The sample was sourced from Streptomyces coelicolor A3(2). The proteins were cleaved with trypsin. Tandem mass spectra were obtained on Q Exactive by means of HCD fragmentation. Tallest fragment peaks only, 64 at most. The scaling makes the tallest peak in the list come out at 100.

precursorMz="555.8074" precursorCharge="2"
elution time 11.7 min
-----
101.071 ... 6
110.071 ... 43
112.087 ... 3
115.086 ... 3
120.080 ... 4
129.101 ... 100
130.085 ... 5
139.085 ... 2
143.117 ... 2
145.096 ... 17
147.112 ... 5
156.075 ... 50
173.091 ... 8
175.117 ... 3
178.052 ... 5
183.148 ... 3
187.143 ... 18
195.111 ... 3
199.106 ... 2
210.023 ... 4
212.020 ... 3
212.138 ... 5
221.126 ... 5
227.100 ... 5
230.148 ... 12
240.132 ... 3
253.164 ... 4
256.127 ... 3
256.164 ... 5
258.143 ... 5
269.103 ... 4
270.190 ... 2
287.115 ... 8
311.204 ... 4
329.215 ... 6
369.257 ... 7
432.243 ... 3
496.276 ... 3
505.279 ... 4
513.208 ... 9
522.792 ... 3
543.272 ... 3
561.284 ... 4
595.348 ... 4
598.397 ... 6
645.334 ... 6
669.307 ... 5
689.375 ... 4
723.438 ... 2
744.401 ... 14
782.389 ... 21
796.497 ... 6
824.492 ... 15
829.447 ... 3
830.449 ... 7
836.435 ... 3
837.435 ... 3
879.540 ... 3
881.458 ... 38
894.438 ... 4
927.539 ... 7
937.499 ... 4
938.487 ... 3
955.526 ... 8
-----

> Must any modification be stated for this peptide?
No modification to report.

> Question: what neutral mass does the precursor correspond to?
1109.600 Da [(m/z − 1.00728) × 2].

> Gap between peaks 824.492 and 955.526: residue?
Gap 131.034: methionine (M), residue mass 131.040.

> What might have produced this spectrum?
1. TKVLRPEMH, probability 99%

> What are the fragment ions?
immonium H (110.071) | immonium R-NH3 (112.087) | y1 (156.075) | int. PE-CO (199.106) | b2-H2O (212.138) | int. PE (227.100) | b2 (230.148) | y2-H2O (269.103) | int. LR (270.190) | y2 (287.115) | b3-H2O (311.204) | b3 (329.215) | int. VLR (369.257) | y8-H2O++ (496.276) | y8++ (505.279) | y4 (513.208) | b5 (598.397) | y5 (669.307) | y6 (782.389) | a7 (796.497) | b7 (824.492) | y7 (881.458) | a8 (927.539) | b8 (955.526)

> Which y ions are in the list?
y1, y2, y4, y5, y6, y7 and y8.